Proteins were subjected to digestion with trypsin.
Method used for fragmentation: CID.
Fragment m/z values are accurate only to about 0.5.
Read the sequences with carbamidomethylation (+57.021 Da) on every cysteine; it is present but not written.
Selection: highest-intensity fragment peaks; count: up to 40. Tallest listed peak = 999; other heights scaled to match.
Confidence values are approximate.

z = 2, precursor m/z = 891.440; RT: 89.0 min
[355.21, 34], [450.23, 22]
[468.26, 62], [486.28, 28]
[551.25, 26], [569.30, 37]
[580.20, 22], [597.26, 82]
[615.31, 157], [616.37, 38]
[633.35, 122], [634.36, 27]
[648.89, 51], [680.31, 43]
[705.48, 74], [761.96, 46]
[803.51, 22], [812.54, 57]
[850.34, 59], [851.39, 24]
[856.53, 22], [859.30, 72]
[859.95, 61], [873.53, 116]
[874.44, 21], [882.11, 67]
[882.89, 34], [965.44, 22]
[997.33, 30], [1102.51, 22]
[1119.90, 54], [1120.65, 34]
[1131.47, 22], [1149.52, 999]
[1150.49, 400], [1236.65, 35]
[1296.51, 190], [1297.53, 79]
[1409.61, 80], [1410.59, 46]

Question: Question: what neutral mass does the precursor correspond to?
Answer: 1780.865 Da, where the mass equals 2 times (m/z − 1.00728).

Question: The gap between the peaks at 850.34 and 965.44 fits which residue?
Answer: The observed gap, 115.10, agrees with the residue mass of aspartate (D), 115.03.

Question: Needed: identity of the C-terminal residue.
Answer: R, that is, arginine.

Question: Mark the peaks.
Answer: 680.31: y6, 850.34: y8, 965.44: y9, 1149.52: y11, 1296.51: y12, 648.89: y12 2+, 1409.61: y13, 705.48: y13 2+, 761.96: y14 2+, 812.54: y15 2+, 486.28: b5, 633.35: b6, 1102.51: b11, 1131.47: y11-H2O, 355.21: b4-H2O, 468.26: b5-H2O, 615.31: b6-H2O, 616.37: b6-H2O 13C, 634.36: b6 13C, 851.39: y8 13C, 1150.49: y11 13C, 1297.53: y12 13C, 1410.59: y13 13C

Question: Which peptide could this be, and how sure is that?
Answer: SATILM[Oxidation]PSDGIYEAAAR (99%)

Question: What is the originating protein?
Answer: procollagen-lysine 5-dioxygenase (CGI_10025850, K1Q4W6), residues 351 to 367 (other genes whose proteins hold it: 6).

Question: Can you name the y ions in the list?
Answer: y6, y8, y9, y11, y12, y13, y14 and y15.